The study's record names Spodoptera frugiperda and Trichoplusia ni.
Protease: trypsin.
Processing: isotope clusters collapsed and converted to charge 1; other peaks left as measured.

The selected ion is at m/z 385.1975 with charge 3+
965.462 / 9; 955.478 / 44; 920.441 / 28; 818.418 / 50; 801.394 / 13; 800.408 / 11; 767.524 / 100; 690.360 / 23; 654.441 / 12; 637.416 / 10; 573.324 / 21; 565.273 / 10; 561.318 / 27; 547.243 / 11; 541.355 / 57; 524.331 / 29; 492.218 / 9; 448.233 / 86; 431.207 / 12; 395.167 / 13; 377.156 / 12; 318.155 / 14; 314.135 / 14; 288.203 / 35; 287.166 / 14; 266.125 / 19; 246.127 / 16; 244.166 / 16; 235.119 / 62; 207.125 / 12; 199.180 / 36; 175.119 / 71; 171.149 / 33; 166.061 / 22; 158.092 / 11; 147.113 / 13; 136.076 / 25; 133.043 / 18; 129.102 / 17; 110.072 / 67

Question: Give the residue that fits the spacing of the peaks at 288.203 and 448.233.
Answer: The residue matching the gap of 160.030 is cysteine (C) with carbamidomethylation, residue mass 160.031.

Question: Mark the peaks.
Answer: imm. H 110.072, imm. C(cam) 133.043, y1-17 158.092, y1 175.119, int. PH-28 207.125, int. PH 235.119, int. HQ 266.125, y2 288.203, b3-18 318.155, int. HQE-18 377.156, int. HQE 395.167, y3-17 431.207, y3 448.233, int. PHQE 492.218, y4 561.318, y5 690.360, y6-18 800.408, y6-17 801.394, y6 818.418, y7 955.478

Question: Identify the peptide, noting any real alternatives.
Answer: TPHQELC[Carbamidomethyl]LR
Confidence: 99%

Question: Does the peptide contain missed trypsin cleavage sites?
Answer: None present.